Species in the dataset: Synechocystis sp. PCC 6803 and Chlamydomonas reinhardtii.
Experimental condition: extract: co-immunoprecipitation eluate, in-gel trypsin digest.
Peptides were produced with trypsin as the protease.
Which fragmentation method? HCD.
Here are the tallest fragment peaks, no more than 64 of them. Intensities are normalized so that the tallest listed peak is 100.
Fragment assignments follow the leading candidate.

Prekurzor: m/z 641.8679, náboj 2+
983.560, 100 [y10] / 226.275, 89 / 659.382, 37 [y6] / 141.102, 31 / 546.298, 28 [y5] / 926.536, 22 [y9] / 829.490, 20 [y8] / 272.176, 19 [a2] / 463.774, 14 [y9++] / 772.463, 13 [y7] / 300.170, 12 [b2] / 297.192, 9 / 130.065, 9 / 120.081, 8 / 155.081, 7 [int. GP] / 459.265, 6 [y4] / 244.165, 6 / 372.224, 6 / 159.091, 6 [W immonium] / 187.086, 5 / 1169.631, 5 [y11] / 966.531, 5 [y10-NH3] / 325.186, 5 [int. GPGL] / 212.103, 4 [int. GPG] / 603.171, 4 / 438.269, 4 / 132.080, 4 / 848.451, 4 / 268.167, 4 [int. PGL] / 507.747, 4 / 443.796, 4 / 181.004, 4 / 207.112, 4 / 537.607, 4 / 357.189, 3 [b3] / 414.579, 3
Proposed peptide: LWGPGLISGVQR [99%]
Modified residues: none; Share of listed intensity explained: 61%; Bond coverage: 8 of 11; Source protein: Rubisco LSMT substrate-binding domain-containing protein (CHLRE_09g388500v5, A0A2K3DDP1); Species: Chlamydomonas reinhardtii